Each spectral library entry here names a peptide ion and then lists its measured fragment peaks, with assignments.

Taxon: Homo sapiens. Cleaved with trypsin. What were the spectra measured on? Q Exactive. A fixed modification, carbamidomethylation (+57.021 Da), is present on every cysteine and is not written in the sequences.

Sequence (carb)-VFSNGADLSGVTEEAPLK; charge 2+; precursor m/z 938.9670
120.081 30 (immonium F)
143.081 11 (b1)
147.113 11 (y1)
259.104 17 (internal-SNG)
260.198 11 (y2)
290.150 39 (b2)
313.116 14
331.139 12
339.238 13 (y3-18)
357.250 201 (y3)
359.171 15 (b3-18)
406.172 22 (internal-FSNG)
410.130 16
428.143 23
428.287 132 (y4)
432.186 20
445.168 15
548.247 126 (b5)
557.329 50 (y5)
575.208 53
592.237 97
686.376 70 (y6)
787.419 336 (y7)
930.406 129
943.507 564 (y9)
1030.541 1000 (y10)
1143.623 436 (y11)
1258.655 745 (y12)
1329.687 192 (y13)
1386.722 426 (y14)
Estimated confidence: 0.85

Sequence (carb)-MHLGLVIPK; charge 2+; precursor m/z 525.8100
120.081 120
129.103 147 (y1-18)
130.087 21 (y1-17)
136.076 35
144.781 16
147.112 76 (y1)
156.077 20
157.097 20
159.933 17
175.120 32
199.701 25
201.123 91
210.025 39
226.155 155 (y2-18)
241.112 47
244.166 956 (y2)
256.343 43
270.162 79
312.113 521 (b2)
316.427 51
359.812 71
375.104 67
383.264 149 (internal-LGLV)
422.540 121
425.196 146 (b3)
438.787 270 (y8^2)
444.191 94
482.220 411 (b4)
520.324 156
595.304 1000 (b5)
694.371 764 (b6)
Estimated confidence: 0.90